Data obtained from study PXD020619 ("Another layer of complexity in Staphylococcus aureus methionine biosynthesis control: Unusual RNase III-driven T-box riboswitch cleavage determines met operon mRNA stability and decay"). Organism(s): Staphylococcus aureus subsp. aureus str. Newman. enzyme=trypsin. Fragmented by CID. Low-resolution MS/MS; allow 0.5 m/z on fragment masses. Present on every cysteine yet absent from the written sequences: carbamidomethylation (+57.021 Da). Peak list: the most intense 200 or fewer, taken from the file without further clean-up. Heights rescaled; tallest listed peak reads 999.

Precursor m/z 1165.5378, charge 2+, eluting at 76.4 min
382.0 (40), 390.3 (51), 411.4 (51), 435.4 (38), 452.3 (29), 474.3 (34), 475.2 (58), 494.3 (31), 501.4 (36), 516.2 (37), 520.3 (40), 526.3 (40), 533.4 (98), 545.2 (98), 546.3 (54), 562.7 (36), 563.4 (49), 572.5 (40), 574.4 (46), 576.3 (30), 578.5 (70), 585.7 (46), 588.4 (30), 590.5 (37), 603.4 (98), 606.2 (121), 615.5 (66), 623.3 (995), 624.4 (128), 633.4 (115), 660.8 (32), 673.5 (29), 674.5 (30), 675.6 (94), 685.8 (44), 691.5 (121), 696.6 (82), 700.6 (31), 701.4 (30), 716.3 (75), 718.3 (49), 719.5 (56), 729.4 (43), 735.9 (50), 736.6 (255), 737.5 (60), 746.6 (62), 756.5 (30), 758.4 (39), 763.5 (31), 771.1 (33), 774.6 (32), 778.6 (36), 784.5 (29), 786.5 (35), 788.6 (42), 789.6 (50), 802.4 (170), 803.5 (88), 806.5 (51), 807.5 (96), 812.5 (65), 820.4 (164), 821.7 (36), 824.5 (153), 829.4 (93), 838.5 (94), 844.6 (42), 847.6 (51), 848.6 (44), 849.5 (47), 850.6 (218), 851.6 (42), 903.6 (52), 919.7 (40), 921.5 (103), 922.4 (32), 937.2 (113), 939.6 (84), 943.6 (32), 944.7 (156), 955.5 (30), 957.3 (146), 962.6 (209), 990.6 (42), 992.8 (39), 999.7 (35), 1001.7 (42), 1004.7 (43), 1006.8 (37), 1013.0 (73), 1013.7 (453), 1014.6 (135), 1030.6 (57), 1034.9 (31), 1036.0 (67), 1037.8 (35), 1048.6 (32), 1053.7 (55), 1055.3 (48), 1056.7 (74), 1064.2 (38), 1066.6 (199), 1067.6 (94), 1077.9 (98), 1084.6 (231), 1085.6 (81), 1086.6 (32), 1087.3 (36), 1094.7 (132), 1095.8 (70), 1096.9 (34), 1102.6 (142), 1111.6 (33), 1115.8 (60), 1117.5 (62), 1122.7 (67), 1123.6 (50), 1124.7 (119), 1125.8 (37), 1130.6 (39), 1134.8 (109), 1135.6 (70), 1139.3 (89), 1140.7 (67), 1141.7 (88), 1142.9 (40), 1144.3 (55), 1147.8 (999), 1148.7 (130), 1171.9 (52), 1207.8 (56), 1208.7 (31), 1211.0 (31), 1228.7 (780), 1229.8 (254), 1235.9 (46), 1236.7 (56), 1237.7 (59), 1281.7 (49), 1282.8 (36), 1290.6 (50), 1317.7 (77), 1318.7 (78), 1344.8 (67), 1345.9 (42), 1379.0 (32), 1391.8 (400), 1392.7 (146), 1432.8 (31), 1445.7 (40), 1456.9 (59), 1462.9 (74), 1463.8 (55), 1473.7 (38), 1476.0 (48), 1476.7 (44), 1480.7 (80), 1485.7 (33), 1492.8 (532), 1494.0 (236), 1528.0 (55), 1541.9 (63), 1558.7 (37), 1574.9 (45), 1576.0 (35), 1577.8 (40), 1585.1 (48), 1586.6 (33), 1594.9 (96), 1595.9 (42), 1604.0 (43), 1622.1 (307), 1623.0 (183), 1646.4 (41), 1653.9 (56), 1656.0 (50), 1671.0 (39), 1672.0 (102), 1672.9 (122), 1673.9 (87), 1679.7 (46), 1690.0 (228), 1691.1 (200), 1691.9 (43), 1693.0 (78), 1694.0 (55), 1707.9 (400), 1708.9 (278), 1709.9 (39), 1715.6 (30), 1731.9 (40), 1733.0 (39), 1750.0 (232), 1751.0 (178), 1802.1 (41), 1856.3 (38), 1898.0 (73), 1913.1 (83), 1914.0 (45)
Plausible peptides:
  TGTGTYGAETYSQYNLPDNAAK(+8) (prob. 0.99)
Calculated monoisotopic mass: 2329.0590 Da; Precursor mass error: +0.9 ppm; Intensity explained: 47%; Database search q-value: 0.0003; Protein's organism: Staphylococcus aureus; Neutral mass: 2329.061 Da; Order not fixed by the main ion series: T1-T5, N19-K22
Fragment assignments: 390.3 a5 | 411.4 y4 | 526.3 y5 | 563.4 b6-H2O | 623.3 y6 | 624.4 y6 iso1 | 691.5 b8-H2O | 696.6 y12^2+ | 719.5 y7-NH3 | 736.6 y7 | 737.5 y7 iso1 | 820.4 b9-H2O | 838.5 b9 | 850.6 y8 | 851.6 y8 iso1 | 921.5 b10-H2O | 922.4 b10-H2O iso1 | 939.6 b10 | 957.3 y17^2+ | 1013.7 y9 | 1014.6 y9 iso1 | 1084.6 b11-H2O | 1085.6 b11-H2O iso1 | 1102.6 b11 | 1124.7 y10-NH3 | 1125.8 y10-NH3 iso1 | 1141.7 y10 | 1142.9 y10 iso1 | 1228.7 y11 | 1229.8 y11 iso1 | 1317.7 b13 | 1318.7 b13 iso1 | 1391.8 y12 | 1392.7 y12 iso1 | 1480.7 b14 | 1492.8 y13 | 1494.0 y13 iso1 | 1577.8 b15-NH3 | 1594.9 b15 | 1595.9 b15 iso1 | 1622.1 y14 | 1623.0 y14 iso1 | 1693.0 y15 | 1694.0 y15 iso1 | 1707.9 b16 | 1708.9 b16 iso1 | 1731.9 y16-H2O | 1750.0 y16 | 1751.0 y16 iso1 | 1913.1 y17 | 1914.0 y17 iso1